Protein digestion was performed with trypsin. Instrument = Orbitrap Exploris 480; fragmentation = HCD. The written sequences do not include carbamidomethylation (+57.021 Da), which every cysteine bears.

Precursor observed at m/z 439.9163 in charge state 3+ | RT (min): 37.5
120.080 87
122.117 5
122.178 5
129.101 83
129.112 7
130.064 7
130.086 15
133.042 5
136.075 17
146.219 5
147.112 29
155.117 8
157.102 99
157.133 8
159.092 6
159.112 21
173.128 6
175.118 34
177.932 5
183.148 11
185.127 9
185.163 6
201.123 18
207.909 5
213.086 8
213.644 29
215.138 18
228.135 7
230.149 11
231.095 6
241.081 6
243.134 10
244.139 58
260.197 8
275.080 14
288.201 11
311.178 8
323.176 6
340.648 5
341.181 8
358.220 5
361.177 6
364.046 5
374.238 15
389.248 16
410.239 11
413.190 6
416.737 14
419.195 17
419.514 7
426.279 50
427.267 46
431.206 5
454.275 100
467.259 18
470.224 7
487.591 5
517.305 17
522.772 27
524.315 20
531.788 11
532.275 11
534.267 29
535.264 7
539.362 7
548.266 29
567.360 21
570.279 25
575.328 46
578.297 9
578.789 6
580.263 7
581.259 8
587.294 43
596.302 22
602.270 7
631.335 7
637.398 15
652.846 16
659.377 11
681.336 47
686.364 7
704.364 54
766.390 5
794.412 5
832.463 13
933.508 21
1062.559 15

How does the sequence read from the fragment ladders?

Precursor m/z = 439.9163, charge = 3+, neutral mass = 1316.727 Da.

y series, read from the C-terminus, beginning at water plus a proton (19.018):
y1 147.112: +128.094 = K
y2 260.197: +113.085 = L/I
y ion 374.238: +114.041 = perhaps N, or G + G
y ion 534.267: +160.029 = C(+57.02)
y ion 681.336: +147.069 = F
y ion 794.412: +113.076 = L/I
Step from the last y ion to MH+: 523.32 = a stretch that the mass alone does not identify

b series, N-terminal end first, starting from the mass of a proton (1.007):
b ion 427.267: +426.260 = a stretch that the mass alone does not identify
b ion 524.315: +97.048 = P
b ion 637.398: +113.083 = L/I

These singly charged ions give only part of the sequence: <gap 426.260>PLFC<gap 114.041>LK. L is written for L/I.

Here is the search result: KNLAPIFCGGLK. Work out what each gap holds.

426.260 = KNLA (calculated 426.259)
114.041 = GG (calculated 114.043)
Its calculated mass is 1316.727 Da, and the precursor gives 1316.727.

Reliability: 0.99
Fragment annotation: immonium F at 120.080, y1-H2O+ at 129.101, y1-NH3+ at 130.086, immonium C(cam) at 133.042, y1+ at 147.112, y3++ at 159.112, internal GGL at 228.135, y2+ at 260.197, internal CGG at 275.080, y4+ at 374.238, b4-NH3+ at 410.239, b4+ at 427.267, b5+ at 524.315, y5+ at 534.267, b6+ at 637.398, y6+ at 681.336, y7+ at 794.412